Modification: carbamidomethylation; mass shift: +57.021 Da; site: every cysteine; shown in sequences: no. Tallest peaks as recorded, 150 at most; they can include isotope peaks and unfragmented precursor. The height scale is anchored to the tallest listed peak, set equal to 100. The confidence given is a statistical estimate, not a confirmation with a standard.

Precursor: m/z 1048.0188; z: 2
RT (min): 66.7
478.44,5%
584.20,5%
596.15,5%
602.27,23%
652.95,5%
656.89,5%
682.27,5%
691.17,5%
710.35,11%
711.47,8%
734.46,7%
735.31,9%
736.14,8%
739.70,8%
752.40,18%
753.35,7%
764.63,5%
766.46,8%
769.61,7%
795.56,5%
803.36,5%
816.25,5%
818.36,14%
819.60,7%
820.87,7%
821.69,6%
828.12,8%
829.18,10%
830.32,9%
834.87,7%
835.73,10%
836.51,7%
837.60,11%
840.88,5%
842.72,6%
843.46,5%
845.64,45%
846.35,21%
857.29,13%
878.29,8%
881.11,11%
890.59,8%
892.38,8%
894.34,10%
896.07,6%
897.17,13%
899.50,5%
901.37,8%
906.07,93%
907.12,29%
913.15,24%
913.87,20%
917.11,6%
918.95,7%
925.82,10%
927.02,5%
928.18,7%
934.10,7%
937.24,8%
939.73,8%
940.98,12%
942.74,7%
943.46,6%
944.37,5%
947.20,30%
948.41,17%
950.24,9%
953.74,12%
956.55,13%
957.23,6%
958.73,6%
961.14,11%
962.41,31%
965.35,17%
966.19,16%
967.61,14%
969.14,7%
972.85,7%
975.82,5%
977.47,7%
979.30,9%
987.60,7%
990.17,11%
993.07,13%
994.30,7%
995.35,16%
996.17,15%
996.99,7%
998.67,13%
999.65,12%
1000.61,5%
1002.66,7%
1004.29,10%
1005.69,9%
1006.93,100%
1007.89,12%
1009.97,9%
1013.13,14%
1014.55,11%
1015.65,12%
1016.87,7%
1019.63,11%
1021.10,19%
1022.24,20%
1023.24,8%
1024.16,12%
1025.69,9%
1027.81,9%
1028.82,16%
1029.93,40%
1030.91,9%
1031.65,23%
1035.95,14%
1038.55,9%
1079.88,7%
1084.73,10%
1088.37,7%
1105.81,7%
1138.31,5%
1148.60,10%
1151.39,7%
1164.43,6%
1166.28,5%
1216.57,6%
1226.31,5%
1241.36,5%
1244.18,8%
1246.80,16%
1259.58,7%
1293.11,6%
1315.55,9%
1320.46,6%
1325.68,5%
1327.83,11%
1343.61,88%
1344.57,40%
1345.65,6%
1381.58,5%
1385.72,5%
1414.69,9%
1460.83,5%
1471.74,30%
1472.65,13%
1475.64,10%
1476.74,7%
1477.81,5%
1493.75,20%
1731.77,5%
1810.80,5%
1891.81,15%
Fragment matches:
602.27 y5
818.36 y7
1343.61 y12
1414.69 y13
1471.74 y14
1810.80 y17
906.07 y17++
962.41 y18++
1019.63 y19++
752.40 b8
1148.60 b12
1493.75 b15
1891.81 b18
584.20 y5-H2O
1325.68 y12-H2O
734.46 b8-H2O
735.31 b8-NH3
1259.58 b13-H2O
1475.64 b15-H2O
753.35 b8 M+1
1344.57 y12 M+1
1472.65 y14 M+1
Peptide call: GNLPLEGAPTVVESEPWDGK - 0.99
Modified residues: none
Molecular formula: C93H143N23O32
Mass error: -1.9 ppm
Intensity explained: 26%
Backbone bonds with an ion: 10 of 19
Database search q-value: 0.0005

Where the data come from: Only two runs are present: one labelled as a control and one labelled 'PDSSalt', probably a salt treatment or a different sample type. For digestion, trypsin was used. For these spectra the fragmentation method was CID. Low-resolution MS/MS; allow 0.5 m/z on fragment masses.